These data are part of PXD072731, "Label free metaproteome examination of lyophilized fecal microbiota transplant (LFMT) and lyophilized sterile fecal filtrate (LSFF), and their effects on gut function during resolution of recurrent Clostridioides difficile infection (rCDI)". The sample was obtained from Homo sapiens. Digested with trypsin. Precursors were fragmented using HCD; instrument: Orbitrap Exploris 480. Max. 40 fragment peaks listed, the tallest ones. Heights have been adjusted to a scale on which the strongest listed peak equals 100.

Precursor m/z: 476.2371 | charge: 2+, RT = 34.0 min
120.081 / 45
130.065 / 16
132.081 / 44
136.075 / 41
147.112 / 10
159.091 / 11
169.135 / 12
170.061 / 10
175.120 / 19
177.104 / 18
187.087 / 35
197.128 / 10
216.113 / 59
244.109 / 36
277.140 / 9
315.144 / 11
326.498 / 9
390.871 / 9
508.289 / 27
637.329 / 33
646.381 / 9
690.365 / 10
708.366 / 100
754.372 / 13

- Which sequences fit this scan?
    GWAEGYLR [0.98]

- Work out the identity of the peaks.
  Y immonium = 136.08, W immonium = 159.09, y1 = 175.12, a2 = 216.11, b2 = 244.11, b3 = 315.14, y4 = 508.29, y5 = 637.33, y6-H2O = 690.37, y6 = 708.37

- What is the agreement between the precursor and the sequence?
  -1.4 ppm, based on a calculated m/z of 476.2378.

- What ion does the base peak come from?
  Ion: y6. m/z: 708.366. Corresponds to the last 6 residues (AEGYLR), charge 1+.

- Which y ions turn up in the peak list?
  y1, y4, y5 and y6.